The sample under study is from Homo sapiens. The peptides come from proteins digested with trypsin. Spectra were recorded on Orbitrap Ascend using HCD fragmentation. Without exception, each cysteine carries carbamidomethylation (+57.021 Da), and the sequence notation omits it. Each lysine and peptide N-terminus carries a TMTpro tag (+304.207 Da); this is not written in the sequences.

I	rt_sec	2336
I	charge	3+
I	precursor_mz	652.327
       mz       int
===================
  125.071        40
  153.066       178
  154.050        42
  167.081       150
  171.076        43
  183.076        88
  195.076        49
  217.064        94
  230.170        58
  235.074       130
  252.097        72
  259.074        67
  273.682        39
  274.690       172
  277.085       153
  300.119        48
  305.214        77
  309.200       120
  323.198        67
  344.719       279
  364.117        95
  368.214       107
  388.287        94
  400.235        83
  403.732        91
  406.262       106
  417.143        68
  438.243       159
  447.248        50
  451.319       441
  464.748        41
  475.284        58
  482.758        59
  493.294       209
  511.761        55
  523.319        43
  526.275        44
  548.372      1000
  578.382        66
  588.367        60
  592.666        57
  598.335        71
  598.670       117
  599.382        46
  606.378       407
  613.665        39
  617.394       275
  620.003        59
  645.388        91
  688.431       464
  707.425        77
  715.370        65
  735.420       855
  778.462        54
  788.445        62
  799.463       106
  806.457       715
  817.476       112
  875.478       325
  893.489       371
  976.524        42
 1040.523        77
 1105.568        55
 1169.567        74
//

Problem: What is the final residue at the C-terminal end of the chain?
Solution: That is lysine (K).

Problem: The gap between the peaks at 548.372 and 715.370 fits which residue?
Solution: The gap equals 166.998 and corresponds to serine (S) with phosphorylation, which has a residue mass of 166.998.

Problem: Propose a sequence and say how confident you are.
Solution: TSLEASM(+15.99)EAS(+79.97)PK
Confidence: almost certain
Could also be: none found

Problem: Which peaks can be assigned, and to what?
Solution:
548.372,y2
735.420,b4
806.457,b5
688.431,y4-H3PO4
451.319,y1
606.378,b3
893.489,b6
875.478,b6-H2O
344.719,y4-H3PO4 2+
617.394,y3-H3PO4
493.294,b2
274.690,y2 2+
277.085,internal M(+15.99)E
235.074,internal SM(+15.99)
309.200,y3-H3PO4 2+
817.476,y5-H3PO4
406.262,b1
364.117,internal SM(+15.99)E
217.064,internal SM(+15.99)-H2O
1040.523,b7
305.214,cleaved tag
707.425,a4
1169.567,b8
259.074,internal M(+15.99)E-H2O
578.382,a3
715.370,y3
788.445,b5-H2O
588.367,b3-H2O
482.758,y6-H3PO4 2+
475.284,b2-H2O
1105.568,b8-CH4SO
778.462,a5
526.275,y7-H3PO4 2+
976.524,b7-CH4SO

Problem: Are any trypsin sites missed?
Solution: No site was missed.

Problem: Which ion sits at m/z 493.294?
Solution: m/z: 493.294 | Ion: b2 | Description: the first 2 residues (TS), charge 1+

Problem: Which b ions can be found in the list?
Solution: b1, b2, b3, b4, b5, b6, b7 and b8.